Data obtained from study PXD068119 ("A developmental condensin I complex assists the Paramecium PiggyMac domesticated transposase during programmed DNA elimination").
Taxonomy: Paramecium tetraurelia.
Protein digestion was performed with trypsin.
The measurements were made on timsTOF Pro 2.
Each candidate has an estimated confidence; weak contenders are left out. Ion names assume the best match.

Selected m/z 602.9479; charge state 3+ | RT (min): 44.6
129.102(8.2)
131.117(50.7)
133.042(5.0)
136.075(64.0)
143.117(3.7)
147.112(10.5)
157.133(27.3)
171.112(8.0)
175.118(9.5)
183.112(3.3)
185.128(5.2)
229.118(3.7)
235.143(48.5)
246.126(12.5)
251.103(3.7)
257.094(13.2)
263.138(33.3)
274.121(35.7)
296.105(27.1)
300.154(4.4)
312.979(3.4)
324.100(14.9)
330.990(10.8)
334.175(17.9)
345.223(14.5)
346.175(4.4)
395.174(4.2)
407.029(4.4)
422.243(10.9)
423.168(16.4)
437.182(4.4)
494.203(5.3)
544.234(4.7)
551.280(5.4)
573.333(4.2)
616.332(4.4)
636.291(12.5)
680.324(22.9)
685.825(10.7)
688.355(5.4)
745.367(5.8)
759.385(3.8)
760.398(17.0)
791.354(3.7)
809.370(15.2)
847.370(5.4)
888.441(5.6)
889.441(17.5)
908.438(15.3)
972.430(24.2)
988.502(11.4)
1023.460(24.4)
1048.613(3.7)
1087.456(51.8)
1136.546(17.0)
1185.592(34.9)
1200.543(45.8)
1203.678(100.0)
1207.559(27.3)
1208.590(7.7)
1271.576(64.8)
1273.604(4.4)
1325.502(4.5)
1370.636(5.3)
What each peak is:
129.102,y1-18
133.042,imm C(cam)
136.075,imm Y
147.112,y1
246.126,a2
274.121,b2
300.154,internal ALD
334.175,internal YVA
422.243,y3
423.168,internal C(cam)YV
437.182,b3
494.203,internal C(cam)YVA
544.234,y8^2+
551.280,y4
636.291,y10^2+
680.324,y5
685.825,y11^2+
745.367,y6-64
791.354,y6-18
809.370,y6
847.370,y13^2+
908.438,y7-64
972.430,y7
1023.460,y8-64
1087.456,y8
1136.546,y9-64
1200.543,y9
1271.576,y10
1370.636,y11
Match: LC(cam)YVALDYEEEM(ox)KK
Probability: 0.99
Modifications: carbamidomethylation on C2 and oxidation on M12
Elemental formula: C79H123N17O27S2
Calculated monoisotopic mass: 1805.8216 Da
Precursor mass error: +0.2 ppm
Share of listed intensity explained: 49%
Order not shown by the fragments: M12-K13